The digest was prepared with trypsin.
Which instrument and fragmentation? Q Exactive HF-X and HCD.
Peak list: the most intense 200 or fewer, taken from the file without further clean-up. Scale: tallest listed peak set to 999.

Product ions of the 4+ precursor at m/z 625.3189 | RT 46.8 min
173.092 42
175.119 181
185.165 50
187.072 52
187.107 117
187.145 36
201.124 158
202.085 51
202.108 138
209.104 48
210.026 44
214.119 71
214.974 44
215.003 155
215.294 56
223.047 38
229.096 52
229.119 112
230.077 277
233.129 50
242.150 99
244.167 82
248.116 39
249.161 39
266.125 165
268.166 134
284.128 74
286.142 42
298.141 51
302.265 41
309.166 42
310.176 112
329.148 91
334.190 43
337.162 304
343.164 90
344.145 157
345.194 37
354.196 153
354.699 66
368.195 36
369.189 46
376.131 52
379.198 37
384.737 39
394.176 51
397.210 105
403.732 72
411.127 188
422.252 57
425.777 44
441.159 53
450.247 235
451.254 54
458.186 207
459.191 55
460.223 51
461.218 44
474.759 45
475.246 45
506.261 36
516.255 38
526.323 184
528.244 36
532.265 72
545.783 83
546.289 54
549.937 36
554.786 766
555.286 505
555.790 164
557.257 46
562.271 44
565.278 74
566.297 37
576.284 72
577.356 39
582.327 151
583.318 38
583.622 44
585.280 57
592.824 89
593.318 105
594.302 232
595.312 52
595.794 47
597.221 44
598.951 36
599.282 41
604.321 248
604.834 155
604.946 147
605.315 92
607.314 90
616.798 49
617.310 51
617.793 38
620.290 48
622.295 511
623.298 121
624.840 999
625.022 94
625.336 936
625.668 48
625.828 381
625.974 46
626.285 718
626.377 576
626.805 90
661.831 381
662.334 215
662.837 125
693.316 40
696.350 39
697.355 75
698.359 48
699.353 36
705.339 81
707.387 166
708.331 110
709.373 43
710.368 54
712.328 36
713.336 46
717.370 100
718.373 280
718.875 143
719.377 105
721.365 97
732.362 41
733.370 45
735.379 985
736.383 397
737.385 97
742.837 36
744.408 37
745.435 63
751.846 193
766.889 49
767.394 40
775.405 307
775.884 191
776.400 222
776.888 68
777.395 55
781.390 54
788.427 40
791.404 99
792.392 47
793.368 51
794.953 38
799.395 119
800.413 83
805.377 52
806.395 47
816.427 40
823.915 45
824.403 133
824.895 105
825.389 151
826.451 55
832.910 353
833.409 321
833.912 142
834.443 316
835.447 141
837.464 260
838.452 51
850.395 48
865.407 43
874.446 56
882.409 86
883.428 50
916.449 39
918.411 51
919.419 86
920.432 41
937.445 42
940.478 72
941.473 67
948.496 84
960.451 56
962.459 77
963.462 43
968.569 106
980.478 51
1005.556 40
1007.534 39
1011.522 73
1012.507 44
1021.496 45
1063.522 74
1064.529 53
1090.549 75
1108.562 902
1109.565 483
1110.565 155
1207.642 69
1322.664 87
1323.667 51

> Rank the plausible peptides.
GAHAIN[+0.9840]GLVNDIDVPADKDSGKYK
ID confidence: 98%

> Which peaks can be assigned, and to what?
187.072 → AD internal
201.124 → IN[+0.9840]-CO internal
202.085 → ND-CO internal
209.104 → AH internal
214.119 → VN internal
229.119 → IN[+0.9840] internal
230.077 → ND internal
248.116 → b3-H2O
266.125 → b3
268.166 → VPA internal
286.142 → IN[+0.9840]G internal
309.166 → a4
310.176 → y2
329.148 → VND internal
337.162 → b4
343.164 → NDI internal
344.145 → DID internal
368.195 → b8²⁺
422.252 → a5
450.247 → b5
451.254 → b5 M+1
458.186 → NDID internal
459.191 → NDID internal M+1
506.261 → y9²⁺
532.265 → b11²⁺
545.783 → y10-H2O²⁺
546.289 → y10-H2O²⁺ M+1
554.786 → y10²⁺
555.286 → y10²⁺ M+1
555.790 → y10²⁺ M+2
565.278 → b6
582.327 → y5
594.302 → a7
604.321 → y11²⁺
622.295 → b7
623.298 → b7 M+1
661.831 → y12²⁺
662.334 → y12²⁺ M+1
662.837 → y12²⁺ M+2
697.355 → y6
698.359 → y6 M+1
707.387 → a8
709.373 → y13-H2O²⁺
717.370 → b8-H2O
718.373 → y13²⁺
718.875 → y13²⁺ M+1
719.377 → y13²⁺ M+2
721.365 → y20³⁺
735.379 → b8
736.383 → b8 M+1
737.385 → b8 M+2
766.889 → y14-H2O²⁺
767.394 → y14-H2O²⁺ M+1
775.884 → y14²⁺
816.427 → b9-H2O
823.915 → y15-H2O²⁺
824.403 → y15-NH3²⁺
832.910 → y15²⁺
833.409 → y15²⁺ M+1
833.912 → y15²⁺ M+2
834.443 → b9
835.447 → b9 M+1
940.478 → y8
948.496 → b10
1011.522 → y9
1063.522 → b11
1064.529 → b11 M+1
1090.549 → y10-H2O
1108.562 → y10
1109.565 → y10 M+1
1110.565 → y10 M+2
1207.642 → y11
1322.664 → y12
1323.667 → y12 M+1

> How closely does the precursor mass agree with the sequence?
The calculated value is m/z 625.3185, and the resulting error is +0.6 ppm.

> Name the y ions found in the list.
y2, y5, y6, y8, y9, y10, y11, y12, y13, y14, y15 and y20.

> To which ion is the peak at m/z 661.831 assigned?
The m/z 661.831 peak is y12²⁺, meaning the last 12 residues (DVPADKDSGKYK), charge 2+.

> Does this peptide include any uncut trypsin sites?
2 (after K18 and K22).